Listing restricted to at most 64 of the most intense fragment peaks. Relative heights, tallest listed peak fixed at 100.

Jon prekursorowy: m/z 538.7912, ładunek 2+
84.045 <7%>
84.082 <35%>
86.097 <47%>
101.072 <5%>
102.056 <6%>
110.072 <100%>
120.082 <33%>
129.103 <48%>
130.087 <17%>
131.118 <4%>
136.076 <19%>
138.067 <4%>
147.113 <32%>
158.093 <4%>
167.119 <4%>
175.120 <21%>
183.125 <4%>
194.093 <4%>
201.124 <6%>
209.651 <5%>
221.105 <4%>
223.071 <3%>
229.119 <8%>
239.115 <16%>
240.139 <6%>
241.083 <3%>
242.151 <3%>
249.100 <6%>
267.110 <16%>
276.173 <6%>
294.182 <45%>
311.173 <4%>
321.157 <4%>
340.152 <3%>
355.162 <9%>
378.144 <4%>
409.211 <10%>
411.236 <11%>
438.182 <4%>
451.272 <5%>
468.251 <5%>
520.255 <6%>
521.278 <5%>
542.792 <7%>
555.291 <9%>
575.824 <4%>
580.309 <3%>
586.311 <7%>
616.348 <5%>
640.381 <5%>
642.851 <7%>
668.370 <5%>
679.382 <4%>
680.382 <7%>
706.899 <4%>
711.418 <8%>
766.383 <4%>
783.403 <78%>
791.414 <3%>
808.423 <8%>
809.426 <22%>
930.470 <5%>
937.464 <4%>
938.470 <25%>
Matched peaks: 84.082 = imm. K-NH3; 86.097 = imm. L/I; 120.082 = imm. F; 129.103 = y1-H2O; 130.087 = y1-NH3; 147.113 = y1; 183.125 = b1; 276.173 = y2-H2O; 294.182 = y2; 409.211 = y3; 411.236 = b3; 555.291 = b5; 640.381 = a6; 668.370 = b6; 766.383 = b7-NH3; 783.403 = b7; 930.470 = b8
Possible identities:
1) [Delta:H(2)C(2)]-RLDGSLDFK | likely
Observed mass: 1075.568 Da

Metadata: The biological material was derived from Ursus arctos arctos. Conditions of this sample: material: blood plasma (EDTA); extract: 50K MWCO filter permeate. The digest was prepared with trypsin. MS2 spectra: HCD, acquired on Q Exactive HF.